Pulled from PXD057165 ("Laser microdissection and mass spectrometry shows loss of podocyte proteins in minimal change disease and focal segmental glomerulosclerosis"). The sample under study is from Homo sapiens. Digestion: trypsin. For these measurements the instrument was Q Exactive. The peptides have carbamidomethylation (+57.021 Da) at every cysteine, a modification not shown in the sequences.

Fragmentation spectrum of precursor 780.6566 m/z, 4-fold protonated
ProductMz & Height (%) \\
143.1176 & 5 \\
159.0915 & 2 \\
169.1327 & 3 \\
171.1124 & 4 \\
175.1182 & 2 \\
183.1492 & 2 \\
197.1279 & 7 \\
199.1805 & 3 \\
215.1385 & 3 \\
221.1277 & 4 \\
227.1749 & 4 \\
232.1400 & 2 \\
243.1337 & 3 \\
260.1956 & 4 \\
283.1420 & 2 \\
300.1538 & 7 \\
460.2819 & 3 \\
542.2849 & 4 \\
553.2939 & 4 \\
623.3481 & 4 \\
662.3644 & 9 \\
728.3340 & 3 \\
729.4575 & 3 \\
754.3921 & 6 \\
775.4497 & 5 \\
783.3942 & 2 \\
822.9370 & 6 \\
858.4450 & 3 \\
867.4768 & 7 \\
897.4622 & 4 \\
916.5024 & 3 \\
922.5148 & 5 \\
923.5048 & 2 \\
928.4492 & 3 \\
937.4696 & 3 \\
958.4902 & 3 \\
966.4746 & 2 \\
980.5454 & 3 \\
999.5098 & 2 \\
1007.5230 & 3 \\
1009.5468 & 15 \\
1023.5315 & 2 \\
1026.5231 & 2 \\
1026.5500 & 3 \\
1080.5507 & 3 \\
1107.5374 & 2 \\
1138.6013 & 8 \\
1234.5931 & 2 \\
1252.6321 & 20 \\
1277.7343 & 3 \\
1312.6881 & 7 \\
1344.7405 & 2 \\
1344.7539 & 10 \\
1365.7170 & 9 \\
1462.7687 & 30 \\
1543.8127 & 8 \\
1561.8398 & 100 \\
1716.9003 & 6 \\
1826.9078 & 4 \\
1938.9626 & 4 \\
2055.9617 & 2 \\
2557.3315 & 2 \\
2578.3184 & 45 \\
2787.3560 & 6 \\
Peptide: no peptide assigned
Neutral mass: 3118.597 Da